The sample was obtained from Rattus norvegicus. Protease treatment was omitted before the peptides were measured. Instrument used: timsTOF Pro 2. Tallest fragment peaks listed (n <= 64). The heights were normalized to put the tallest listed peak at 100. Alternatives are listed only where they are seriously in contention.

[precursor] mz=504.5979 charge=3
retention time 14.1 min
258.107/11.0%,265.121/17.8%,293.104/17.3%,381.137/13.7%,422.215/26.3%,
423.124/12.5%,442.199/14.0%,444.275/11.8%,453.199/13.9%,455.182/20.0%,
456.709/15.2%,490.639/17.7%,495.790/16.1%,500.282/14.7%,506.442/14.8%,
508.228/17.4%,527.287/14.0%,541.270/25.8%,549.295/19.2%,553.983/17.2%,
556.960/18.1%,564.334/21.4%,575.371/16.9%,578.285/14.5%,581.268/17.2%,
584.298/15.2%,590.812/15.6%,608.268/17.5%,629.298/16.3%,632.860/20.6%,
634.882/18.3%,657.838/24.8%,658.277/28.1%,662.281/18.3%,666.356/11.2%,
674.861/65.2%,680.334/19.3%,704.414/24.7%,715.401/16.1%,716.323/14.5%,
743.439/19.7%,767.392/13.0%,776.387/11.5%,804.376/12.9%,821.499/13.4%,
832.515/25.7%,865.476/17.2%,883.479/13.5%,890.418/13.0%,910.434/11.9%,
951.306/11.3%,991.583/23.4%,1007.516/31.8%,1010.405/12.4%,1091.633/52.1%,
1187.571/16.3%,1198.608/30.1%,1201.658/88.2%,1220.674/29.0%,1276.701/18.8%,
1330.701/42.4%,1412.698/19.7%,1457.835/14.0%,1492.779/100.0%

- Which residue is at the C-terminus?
  K (lysine).

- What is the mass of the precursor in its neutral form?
  1510.772 Da, found by subtracting 1.00728 from the m/z and multiplying the difference by 3.

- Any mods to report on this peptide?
  Modifications to report: none.

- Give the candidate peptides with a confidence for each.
  YEQTSAKELITTK
Confidence: high

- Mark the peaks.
  y5 575.371 | y6 704.414 | y7 832.515 | y9++ 495.790 | y10 1091.633 | y12++ 674.861 | b2 293.104 | y4-H2O 444.275 | y11-H2O 1201.658 | y12-H2O 1330.701 | y12-NH3++ 666.356 | b6-H2O 662.281 | a2 265.121

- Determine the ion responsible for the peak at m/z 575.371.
  The peak at m/z 575.371 belongs to y5, i.e. the last 5 residues (LITTK), charge 1+.